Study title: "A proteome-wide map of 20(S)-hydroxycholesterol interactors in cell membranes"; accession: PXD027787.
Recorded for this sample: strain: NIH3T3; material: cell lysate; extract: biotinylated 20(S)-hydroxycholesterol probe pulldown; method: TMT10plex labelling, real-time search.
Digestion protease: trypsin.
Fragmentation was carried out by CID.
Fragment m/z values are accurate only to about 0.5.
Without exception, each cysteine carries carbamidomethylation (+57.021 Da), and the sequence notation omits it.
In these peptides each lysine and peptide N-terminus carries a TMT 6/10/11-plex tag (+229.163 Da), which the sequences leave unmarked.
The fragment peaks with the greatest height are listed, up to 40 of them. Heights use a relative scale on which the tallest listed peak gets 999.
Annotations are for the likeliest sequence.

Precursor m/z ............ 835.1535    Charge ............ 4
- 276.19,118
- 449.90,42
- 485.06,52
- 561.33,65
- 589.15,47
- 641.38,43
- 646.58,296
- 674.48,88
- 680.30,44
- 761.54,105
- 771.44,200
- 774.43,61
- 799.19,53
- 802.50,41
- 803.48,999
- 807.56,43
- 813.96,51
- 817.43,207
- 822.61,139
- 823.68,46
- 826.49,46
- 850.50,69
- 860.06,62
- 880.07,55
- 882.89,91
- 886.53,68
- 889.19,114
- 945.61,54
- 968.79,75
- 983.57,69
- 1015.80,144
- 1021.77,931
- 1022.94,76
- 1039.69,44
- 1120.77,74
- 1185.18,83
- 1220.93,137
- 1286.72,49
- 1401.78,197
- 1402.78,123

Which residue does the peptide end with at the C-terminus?
Arginine, R.

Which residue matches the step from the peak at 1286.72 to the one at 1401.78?
For a gap of 115.06, the match is aspartate (D), with residue mass 115.03.

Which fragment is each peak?
mz,ion
276.19,y2 +TR
561.33,y5 +GLD
674.48,y6 +L
761.54,y7 +S
449.90,y8(2+) +H
813.96,y15(2+)
646.58,y18(3+) +PGR
680.30,b3 +WTY
1286.72,b8
1401.78,b9 +D
1120.77,b17(2+)
1185.18,b18(2+) +E
1220.93,b19(2+) +A
860.06,b20(3+) +H
889.19,b21(3+) +S
1021.77,b25(3+)
882.89,y16-H2O(2+) or b21-H2O(3+)
1402.78,b9 iso1

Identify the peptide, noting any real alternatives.
WTYYQAEDDPGREQTGLEAHSLGLDTR, probability 0.99

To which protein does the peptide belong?
Lanosterol synthase (Lss, Q8BLN5), residues 36 to 62.

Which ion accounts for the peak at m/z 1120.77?
You are looking at b17(2+) at m/z 1120.77, which corresponds to the first 17 residues (WTYYQAEDDPGREQTGL), charge 2+.

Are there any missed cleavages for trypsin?
Total missed: 1 (after R12).

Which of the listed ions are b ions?
b3, b8, b9, b17, b18, b19, b20, b21 and b25.